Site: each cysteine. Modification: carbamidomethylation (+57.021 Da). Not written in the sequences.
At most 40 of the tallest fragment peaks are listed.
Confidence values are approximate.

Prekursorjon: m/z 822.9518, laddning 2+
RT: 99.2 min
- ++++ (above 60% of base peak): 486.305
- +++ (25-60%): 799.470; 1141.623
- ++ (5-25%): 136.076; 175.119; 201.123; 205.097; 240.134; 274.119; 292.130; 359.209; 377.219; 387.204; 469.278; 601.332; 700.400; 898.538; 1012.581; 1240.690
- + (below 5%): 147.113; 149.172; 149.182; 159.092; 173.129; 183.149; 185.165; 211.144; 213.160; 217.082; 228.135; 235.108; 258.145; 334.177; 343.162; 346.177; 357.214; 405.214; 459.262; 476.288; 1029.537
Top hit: FGSLVENVVVDPITR [near certain]
Formula: C74H121N19O23 | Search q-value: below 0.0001 | Protein: Phosphoenolpyruvate carboxykinase (ATP) (pckA, Q8REI2) | Protein's organism: Fusobacterium nucleatum | Residues the ladder does not order: F1-G2, P12-T14
Fragment annotation: 173.13 = SL-CO internal; 175.12 = y_1; 183.15 = PI-CO internal; 185.17 = LV-CO internal; 201.12 = SL internal; 205.10 = b_2; 211.14 = PI internal; 213.16 = LV internal; 240.13 = GSL-H2O internal; 258.15 = GSL internal; 274.12 = b_3-H2O; 292.13 = b_3; 343.16 = VEN internal; 357.21 = GSLV internal; 377.22 = a_4; 387.20 = b_4-H2O; 405.21 = b_4; 469.28 = y_4-NH3; 486.31 = y_4; 601.33 = y_5; 700.40 = y_6; 799.47 = y_7; 898.54 = y_8; 1012.58 = y_9; 1141.62 = y_10; 1240.69 = y_11

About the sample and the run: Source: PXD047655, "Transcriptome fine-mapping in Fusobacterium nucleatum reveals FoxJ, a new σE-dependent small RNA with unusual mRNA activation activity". Taxon: Fusobacterium nucleatum subsp. nucleatum ATCC 23726. Sample details: strain: ATCC 23726; material: cells; genome: NZ_CP028109.1. Proteins were cut into peptides with trypsin. Instrument: Orbitrap Fusion; fragmentation: HCD.